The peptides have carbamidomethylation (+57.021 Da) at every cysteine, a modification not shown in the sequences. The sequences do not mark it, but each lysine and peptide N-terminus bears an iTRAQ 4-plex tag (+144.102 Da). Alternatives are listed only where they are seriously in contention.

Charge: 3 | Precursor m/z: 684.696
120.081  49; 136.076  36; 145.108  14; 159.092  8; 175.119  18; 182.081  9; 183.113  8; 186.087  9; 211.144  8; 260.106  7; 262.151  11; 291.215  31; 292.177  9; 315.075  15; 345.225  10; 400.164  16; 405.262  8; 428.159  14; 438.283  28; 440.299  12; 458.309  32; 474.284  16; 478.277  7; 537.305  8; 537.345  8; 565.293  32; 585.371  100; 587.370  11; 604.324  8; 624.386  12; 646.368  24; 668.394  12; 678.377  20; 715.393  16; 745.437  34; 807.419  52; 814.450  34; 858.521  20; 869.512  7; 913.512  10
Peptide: FLCLEFGQVNDPLISR
Confidence in the match: high
Chemical formula: C90[13C]3H146N23[15N]O26S
Calculated monoisotopic mass: 2051.0632 Da
Share of listed intensity explained: 48%
Backbone bonds with an ion: 10 of 15
Source protein: 2-methoxy-6-polyprenyl-1,4-benzoquinol methylase, mitochondrial (Coq5, Q9CXI0)
Observed mass: 2051.066 Da
Residues the ladder does not order: F6-Q8, N10-D11, P12-I14
Peaks accounted for:
imm. F: 120.081
cleaved tag: 145.108
y1+: 175.119
int. GQ: 186.087
int. PL: 211.144
y2+: 262.151
b1+: 292.177
b2+: 405.262
b3+: 565.293
y5+: 585.371
b4+: 678.377
b5+: 807.419
y7+: 814.450
y8+: 913.512

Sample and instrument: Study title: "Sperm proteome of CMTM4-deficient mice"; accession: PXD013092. Sample from Mus musculus. Conditions of this sample: material: sperm; itraq mix: Cmtm4 knockout and wild type. The peptides result from digestion with trypsin. These spectra were measured on Q Exactive.